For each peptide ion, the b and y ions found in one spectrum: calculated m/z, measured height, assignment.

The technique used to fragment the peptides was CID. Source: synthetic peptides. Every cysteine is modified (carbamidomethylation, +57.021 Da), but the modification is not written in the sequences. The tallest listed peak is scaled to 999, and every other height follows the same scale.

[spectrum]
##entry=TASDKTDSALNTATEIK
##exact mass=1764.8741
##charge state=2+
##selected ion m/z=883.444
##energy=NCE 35
Ion m/z      height       label
260.12       58           b3
260.20       58           y2
375.15       68           b4
389.24       67           y3
403.68       36           b8++
439.20       31           b9++
445.25       22           y8++
480.77       20           y9++
490.29       151          y4
495.74       65           b10++
503.25       206          b5
524.29       62           y10++
552.76       4            b11++
561.32       132          y5
603.29       79           b12++
604.29       208          b6
632.33       64           y12++
638.80       79           b13++
662.37       251          y6
689.33       79           b14++
696.37       394          y13++
719.32       551          b7
753.85       281          b15++
753.89       281          y14++
776.41       770          y7
797.40       758          y15++
806.35       150          b8
810.39       363          b16++
832.92       345          y16++
877.39       13           b9
889.50       112          y8
960.54       289          y9
990.47       302          b10
1047.57      862          y10
1104.52      139          b11
1162.59      745          y11
1205.56      106          b12
1263.64      999          y12
1276.60      141          b13
1377.65      147          b14
1391.74      79           y13
1506.69      291          b15
1506.76      291          y14
1593.80      63           y15
1619.78      171          b16

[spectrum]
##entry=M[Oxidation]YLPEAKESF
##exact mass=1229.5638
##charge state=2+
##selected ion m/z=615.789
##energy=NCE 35
Ion m/z      height       label
253.12       68           y2
291.15       10           y5++
311.11       344          b2
382.16       35           y3
404.20       47           y7++
424.19       592          b3
425.21       134          b7++
489.73       65           b8++
510.26       109          y4
521.24       53           b4
533.25       706          b9++
542.27       195          y9++
581.29       287          y5
650.29       41           b5
710.34       15           y6
721.32       73           b6
807.39       999          y7
849.42       42           b7
920.47       110          y8
978.46       106          b8
1065.49      108          b9

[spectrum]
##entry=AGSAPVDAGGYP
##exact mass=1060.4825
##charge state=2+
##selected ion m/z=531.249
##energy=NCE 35
Ion m/z      height       label
216.10       9            b3
279.13       45           y2
287.14       93           b4
336.16       20           y3
384.19       24           b5
393.18       113          y4
464.21       252          y5
483.26       267          b6
579.24       214          y6
598.28       101          b7
669.32       123          b8
678.31       54           y7
726.34       58           b9
775.36       400          y8
783.36       94           b10
846.40       18           y9
933.43       2            y10
946.43       999          b11

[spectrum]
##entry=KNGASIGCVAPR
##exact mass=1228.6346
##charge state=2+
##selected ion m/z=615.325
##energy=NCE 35
Ion m/z      height       label
175.12       16           y1
243.15       56           b2
272.17       111          y2
286.16       14           b6++
300.17       11           b3
330.17       33           y6++
343.21       103          y3
371.20       34           b4
386.71       23           y7++
394.69       7            b8++
430.23       22           y8++
442.28       62           y4
458.24       93           b5
494.26       336          y10++
528.27       31           b11++
551.28       159          y11++
571.32       142          b6
602.31       63           y5
628.34       18           b7
659.33       502          y6
772.41       267          y7
788.37       22           b8
859.45       367          y8
887.44       53           b9
930.48       84           y9
958.48       92           b10
987.50       999          y10
1055.53      17           b11
1101.55      618          y11

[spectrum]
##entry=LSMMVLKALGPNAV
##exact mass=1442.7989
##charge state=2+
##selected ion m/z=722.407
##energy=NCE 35
Ion m/z      height       label
303.17       5            y3
332.16       7            b3
385.23       1            y8++
400.22       102          y4
402.23       1            b7++
437.75       1            b8++
441.77       2            y9++
457.24       530          y5
463.20       10           b4
491.31       2            y10++
494.29       3            b9++
522.80       1            b10++
556.83       4            y11++
562.27       48           b5
570.32       44           y6
571.33       15           b11++
622.35       20           y12++
628.35       21           b12++
641.36       73           y7
663.87       120          b13++
675.36       75           b6
769.46       104          y8
803.45       38           b7
874.49       65           b8
882.54       128          y9
981.61       38           y10
987.57       999          b9
1044.59      183          b10
1112.65      14           y11
1141.65      3            b11
1243.69      3            y12
1255.69      2            b12
1326.73      1            b13
1330.72      1            y13

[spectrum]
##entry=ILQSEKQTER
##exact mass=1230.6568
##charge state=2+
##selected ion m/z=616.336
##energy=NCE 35
Ion m/z      height       label
175.12       26           y1
227.18       114          b2
304.16       42           y2
331.19       40           y5++
350.21       2            b6++
355.23       118          b3
405.21       202          y3
414.23       7            b7++
439.22       62           y7++
442.27       30           b4
464.76       14           b8++
503.25       743          y8++
529.28       5            b9++
533.27       412          y4
559.79       999          y9++
571.31       71           b5
661.36       622          y5
699.40       30           b6
790.41       255          y6
827.46       64           b7
877.44       945          y7
928.51       29           b8
1005.50      478          y8
1057.55      120          b9
1118.58      19           y9

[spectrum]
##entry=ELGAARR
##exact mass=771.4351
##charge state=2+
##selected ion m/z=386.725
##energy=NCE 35
Ion m/z      height       label
175.12       374          y1
237.15       37           y4++
243.13       43           b2
265.66       128          y5++
299.67       42           b6++
300.16       51           b3
322.20       999          y6++
331.22       38           y2
371.19       346          b4
402.26       73           y3
442.23       54           b5
473.29       131          y4
530.32       231          y5
598.33       185          b6
643.40       26           y6

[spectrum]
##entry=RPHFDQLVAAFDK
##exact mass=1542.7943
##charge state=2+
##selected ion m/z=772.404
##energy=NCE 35
Ion m/z      height       label
254.16       106          b2
262.14       45           y2
382.22       19           y7++
391.19       46           b6++
391.22       46           b3
409.21       134          y3
446.25       12           y8++
447.73       64           b7++
480.25       119          y4
497.27       133          b8++
532.79       261          b9++
538.29       31           b4
551.28       197          y5
568.30       243          b10++
577.30       61           y10++
641.84       72           b11++
650.35       122          y6
653.32       317          b5
694.35       36           y12++
699.35       217          b12++
763.43       999          y7
781.37       29           b6
891.49       185          y8
894.46       101          b7
993.53       251          b8
1006.52      55           y9
1064.56      163          b9
1135.60      230          b10
1153.59      26           y10
1282.67      136          b11
1290.65      121          y11
1387.70      36           y12
1397.70      115          b12